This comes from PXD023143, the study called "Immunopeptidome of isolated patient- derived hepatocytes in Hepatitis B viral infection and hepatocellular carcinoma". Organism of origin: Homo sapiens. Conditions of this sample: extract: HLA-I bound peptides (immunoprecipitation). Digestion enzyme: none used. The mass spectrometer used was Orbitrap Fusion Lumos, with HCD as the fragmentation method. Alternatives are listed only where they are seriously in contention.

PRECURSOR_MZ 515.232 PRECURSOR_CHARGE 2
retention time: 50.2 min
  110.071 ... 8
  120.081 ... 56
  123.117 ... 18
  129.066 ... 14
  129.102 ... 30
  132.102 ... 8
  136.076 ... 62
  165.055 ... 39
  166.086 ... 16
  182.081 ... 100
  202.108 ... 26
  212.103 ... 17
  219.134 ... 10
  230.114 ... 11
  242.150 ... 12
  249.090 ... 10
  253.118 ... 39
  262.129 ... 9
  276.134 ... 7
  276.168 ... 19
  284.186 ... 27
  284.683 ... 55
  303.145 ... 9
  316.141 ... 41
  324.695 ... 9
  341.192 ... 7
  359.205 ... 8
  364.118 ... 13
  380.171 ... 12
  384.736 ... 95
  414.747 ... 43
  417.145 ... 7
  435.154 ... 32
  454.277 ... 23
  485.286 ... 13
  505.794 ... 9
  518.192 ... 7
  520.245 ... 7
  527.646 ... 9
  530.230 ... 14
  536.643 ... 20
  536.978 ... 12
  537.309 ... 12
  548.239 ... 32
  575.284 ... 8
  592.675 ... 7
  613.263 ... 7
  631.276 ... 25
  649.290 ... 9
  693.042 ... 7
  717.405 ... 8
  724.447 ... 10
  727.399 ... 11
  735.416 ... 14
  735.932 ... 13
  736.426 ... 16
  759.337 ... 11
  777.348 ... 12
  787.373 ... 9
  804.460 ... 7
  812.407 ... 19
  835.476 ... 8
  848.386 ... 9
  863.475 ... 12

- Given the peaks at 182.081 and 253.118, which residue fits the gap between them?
  The observed gap, 71.037, agrees with the residue mass of alanine (A), 71.037.

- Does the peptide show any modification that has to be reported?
  Yes: oxidation on M2.

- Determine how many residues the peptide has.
  9 amino acid residues.

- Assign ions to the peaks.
  182.081	y1
253.118	y2
249.090	b2
364.118	b3
435.154	b4
548.239	b5
649.290	b6
777.348	b7
848.386	b8
417.145	b4-H2O
530.230	b5-H2O
631.276	b6-H2O
759.337	b7-H2O
520.245	a5
136.076	immonium Y

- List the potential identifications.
  TM[Oxidation]DALTQAY (almost certain)